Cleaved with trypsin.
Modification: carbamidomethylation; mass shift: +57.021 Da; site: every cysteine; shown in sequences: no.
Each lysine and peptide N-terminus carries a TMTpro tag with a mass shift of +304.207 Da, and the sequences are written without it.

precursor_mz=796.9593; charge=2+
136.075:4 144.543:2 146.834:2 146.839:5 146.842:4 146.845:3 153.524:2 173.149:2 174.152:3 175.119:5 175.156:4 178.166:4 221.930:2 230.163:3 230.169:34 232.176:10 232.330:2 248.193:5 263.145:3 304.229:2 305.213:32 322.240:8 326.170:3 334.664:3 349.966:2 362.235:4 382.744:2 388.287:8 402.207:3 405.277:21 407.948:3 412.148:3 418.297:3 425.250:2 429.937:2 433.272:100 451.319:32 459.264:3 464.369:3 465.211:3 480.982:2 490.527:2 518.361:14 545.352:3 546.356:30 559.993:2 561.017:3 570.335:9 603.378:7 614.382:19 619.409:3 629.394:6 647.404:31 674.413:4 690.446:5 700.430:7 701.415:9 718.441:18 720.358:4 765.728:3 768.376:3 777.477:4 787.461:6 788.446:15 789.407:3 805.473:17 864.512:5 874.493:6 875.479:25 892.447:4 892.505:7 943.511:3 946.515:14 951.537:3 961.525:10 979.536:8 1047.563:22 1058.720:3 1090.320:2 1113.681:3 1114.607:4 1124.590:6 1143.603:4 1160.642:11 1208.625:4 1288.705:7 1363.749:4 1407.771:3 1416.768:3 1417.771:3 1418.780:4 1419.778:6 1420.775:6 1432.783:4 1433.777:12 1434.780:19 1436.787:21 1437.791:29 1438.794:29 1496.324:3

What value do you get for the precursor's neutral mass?
1591.904 Da, i.e. (m/z − 1.00728) × 2.

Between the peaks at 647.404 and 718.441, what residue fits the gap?
The gap amounts to 71.037; the matching residue is alanine (A) at residue mass 71.037.

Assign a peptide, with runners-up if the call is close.
QITASSSYK
Est. probability: 0.99

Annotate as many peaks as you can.
- 136.075: imm Y
- 305.213: whole tag
- 405.277: a1
- 433.272: b1
- 451.319: y1
- 518.361: a2
- 546.356: b2
- 614.382: y2
- 619.409: a3
- 629.394: b3-H2O
- 647.404: b3
- 690.446: a4
- 700.430: b4-H2O
- 701.415: y3
- 718.441: b4
- 777.477: a5
- 787.461: b5-H2O
- 788.446: y4
- 805.473: b5
- 864.512: a6
- 874.493: b6-H2O
- 875.479: y5
- 892.505: b6
- 946.515: y6
- 951.537: a7
- 961.525: b7-H2O
- 979.536: b7
- 1047.563: y7
- 1124.590: b8-H2O
- 1160.642: y8

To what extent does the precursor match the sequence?
Calculation gives m/z 796.9606, hence an error of -1.6 ppm.

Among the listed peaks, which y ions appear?
y1, y2, y3, y4, y5, y6, y7 and y8.